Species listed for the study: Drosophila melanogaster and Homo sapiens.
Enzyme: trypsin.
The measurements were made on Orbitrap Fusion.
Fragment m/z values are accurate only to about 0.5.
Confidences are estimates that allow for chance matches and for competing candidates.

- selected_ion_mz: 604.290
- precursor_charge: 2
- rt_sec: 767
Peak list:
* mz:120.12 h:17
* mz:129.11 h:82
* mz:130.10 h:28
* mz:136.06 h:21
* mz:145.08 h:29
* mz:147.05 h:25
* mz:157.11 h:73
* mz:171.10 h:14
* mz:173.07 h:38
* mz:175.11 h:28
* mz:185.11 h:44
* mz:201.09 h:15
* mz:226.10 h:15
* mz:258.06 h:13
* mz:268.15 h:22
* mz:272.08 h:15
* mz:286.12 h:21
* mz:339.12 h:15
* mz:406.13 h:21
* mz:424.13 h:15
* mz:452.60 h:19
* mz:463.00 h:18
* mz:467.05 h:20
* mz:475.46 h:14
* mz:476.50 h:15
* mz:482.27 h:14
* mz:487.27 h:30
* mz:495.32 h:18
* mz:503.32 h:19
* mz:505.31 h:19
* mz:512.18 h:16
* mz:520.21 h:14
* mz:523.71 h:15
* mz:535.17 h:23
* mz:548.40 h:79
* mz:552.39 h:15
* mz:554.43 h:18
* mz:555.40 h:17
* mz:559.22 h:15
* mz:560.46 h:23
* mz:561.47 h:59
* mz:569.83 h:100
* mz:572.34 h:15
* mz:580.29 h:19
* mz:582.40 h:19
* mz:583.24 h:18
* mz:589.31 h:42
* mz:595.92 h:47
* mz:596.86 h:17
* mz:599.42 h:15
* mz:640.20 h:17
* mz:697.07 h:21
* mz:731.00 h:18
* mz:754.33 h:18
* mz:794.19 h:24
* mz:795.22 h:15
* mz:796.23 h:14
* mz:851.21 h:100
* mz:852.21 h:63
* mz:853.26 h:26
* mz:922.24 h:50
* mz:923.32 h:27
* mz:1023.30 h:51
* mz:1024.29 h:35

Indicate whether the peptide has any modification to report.
Yes. Modification entry: carbamidomethylation on C9.

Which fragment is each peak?
175.11,y(1)
535.17,y(4)
794.19,y(7)
851.21,y(8)
922.24,y(9)
1023.30,y(10)
512.18,y(10)++
185.11,b(2)
286.12,b(3)
339.12,b(4)-H2O
258.06,a(3)
157.11,a(2) or y(1)-H2O
795.22,y(7) iso1
852.21,y(8) iso1
923.32,y(9) iso1
1024.29,y(10) iso1

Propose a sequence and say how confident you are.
{"AITAGGSDC(+57.02)SLR": "99%"}

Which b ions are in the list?
b2 and b3.

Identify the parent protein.
LD17611p (U3-55K, Q8MSW9, Drosophila melanogaster), residues 312 to 323.

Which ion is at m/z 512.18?
What appears at m/z 512.18 is y(10)++, namely the last 10 residues (TAGGSDCSLR), charge 2+.

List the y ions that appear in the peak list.
y1, y4, y7, y8, y9 and y10.